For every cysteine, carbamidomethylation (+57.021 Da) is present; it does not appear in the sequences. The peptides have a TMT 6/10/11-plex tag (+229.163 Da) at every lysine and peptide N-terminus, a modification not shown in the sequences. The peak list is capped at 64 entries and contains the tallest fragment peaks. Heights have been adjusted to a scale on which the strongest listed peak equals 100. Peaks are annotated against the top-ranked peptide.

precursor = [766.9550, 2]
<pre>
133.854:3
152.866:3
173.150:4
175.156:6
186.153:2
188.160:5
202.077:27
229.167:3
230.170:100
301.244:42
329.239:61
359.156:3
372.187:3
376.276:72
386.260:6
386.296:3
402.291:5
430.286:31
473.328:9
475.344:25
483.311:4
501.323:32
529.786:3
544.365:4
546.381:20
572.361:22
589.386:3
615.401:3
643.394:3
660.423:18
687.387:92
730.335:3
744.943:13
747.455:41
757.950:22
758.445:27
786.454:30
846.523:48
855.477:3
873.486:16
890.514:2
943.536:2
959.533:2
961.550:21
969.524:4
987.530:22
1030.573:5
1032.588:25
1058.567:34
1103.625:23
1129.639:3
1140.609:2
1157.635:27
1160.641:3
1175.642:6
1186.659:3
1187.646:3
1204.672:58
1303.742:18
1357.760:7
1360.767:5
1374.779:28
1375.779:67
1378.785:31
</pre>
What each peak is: y1 +K = 376.276, y2 +V = 475.344, y3 +A = 546.381, y4 +N = 660.423, y5 +S = 747.455, y6 +V = 846.523, y7 +D = 961.550, y8 +A = 1032.588, y9 +A = 1103.625, y10 +T = 1204.672, b1 +V = 329.239, b2 +T = 430.286, b3 +A = 501.323, b4 +A = 572.361, b5 +D = 687.387, b6 +V = 786.454, b7 +S = 873.486, b8 +N = 987.530, b9 +A = 1058.567, b10 +V = 1157.635, y4-NH3 = 643.394, y7-H2O = 943.536, y10-H2O = 1186.659, y10-NH3 = 1187.646, b3-H2O = 483.311, b7-H2O = 855.477, b8-H2O = 969.524, b10-NH3 = 1140.609, a1 = 301.244, a2 = 402.291, a3 = 473.328, a4 = 544.365, a8 = 959.533, a9 = 1030.573, a10 = 1129.639, precursor-H2O++ = 757.950, precursor-NH3++ = 758.445, TAAD internal = 359.156, VSNA internal = 372.187, intact tag = 230.170
First choice: VTAADVSNAVK
Confidence: 99%
Mods: only the fixed ones; Molecular formula: C61[13C]8H119N15[15N]2O21; Bond coverage: 10 of 10; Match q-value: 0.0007; Observed mass: 1531.895 Da; Order not fixed by the main ion series: none

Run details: The biological material was derived from Chryseobacterium sp. P567. Sample details: strain: WX1; material: cells; time: 24 h; medium: doxycycline degradation medium. The digest was prepared with trypsin. Fragmentation: HCD; instrument: Orbitrap Exploris 480.